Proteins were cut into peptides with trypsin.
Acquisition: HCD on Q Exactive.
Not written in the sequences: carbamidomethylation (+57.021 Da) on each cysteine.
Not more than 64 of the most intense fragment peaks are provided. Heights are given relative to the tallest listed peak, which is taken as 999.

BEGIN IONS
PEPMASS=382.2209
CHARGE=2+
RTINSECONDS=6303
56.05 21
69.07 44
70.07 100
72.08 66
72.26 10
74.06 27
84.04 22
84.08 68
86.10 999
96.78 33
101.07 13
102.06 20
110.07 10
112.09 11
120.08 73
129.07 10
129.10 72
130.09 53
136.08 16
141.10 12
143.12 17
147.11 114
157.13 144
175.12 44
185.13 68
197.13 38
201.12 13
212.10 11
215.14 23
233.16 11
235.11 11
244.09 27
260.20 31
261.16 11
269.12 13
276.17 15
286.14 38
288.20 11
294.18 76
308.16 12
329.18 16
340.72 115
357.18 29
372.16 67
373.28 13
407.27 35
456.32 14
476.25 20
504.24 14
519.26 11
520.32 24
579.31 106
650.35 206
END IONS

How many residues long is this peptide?
Length: 7 residues.

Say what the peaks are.
147.11 → y1 +K
294.18 → y2 +F
407.27 → y3 +L
579.31 → y5 +GD
650.35 → y6 +A
185.13 → b2 +IA
357.18 → b4 +GD
129.10 → y1-H2O
130.09 → y1-NH3
276.17 → y2-H2O
157.13 → a2
329.18 → a4
101.07 → internal AG-CO
129.07 → internal AG
233.16 → internal LF-CO
244.09 → internal AGD
261.16 → internal LF
286.14 → internal GDL
84.08 → Imm-K-NH3
86.10 → Imm-L/I
120.08 → Imm-F

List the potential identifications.
IAGDLFK
Certainty: 95%
Not ruled out: -

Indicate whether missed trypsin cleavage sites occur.
Zero.

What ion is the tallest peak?
The signal at m/z 86.10 corresponds to Imm-L/I, namely the immonium ion of leucine or isoleucine.